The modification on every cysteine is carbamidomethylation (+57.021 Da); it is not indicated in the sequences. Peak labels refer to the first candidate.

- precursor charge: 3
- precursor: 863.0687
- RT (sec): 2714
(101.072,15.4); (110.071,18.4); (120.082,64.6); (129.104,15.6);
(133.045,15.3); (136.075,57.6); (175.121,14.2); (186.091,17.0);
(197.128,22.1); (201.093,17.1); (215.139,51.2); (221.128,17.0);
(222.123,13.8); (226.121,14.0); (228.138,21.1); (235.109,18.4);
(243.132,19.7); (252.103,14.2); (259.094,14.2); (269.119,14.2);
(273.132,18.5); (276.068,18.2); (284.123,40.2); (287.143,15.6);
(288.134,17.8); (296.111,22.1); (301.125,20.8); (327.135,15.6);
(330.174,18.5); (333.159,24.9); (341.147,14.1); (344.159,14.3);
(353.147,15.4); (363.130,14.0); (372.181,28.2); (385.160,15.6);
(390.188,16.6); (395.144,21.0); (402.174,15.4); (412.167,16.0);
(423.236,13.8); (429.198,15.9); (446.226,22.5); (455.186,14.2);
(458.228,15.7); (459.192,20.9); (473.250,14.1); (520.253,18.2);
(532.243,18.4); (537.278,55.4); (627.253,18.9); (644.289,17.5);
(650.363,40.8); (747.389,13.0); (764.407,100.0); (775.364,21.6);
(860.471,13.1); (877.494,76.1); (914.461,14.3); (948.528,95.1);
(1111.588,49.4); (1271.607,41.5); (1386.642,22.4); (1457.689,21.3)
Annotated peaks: {"y1 +R": 175.121, "y3 +TF": 423.236, "y4 +N": 537.278, "y5 +L": 650.363, "y6 +N": 764.407, "y7 +I": 877.494, "y8 +A": 948.528, "y9 +Y": 1111.588, "y10 +C": 1271.607, "y11 +D": 1386.642, "y12 +A": 1457.689, "b2 +EI": 243.132, "y4-NH3": 520.253, "y6-NH3": 747.389, "y7-NH3": 860.471, "a2": 215.139, "internal-GPA": 226.121, "internal-YA": 235.109, "internal-DC": 276.068, "internal-PAD": 284.123, "internal-FGQ": 333.159, "internal-GPAD": 341.147, "internal-GQSA": 344.159, "imm(Q)": 101.072, "imm(F)": 120.082, "imm(C(cam))": 133.045, "imm(Y)": 136.075}
Assignment: EIFGQSAENGPADCYAINLNTFR
Estimated confidence: 99%
Modified residues: only the fixed ones
Calculated mass: 2586.1809 Da
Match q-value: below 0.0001
Measured neutral mass: 2586.184 Da
Order not shown by the fragments: E1-I2, F3-P11, T21-F22

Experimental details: Sampled organism(s): Oryctolagus cuniculus cuniculus. The sample: strain: paternal line R; material: spermatozoa. Protease for the digest: trypsin. Acquired on TripleTOF 5600.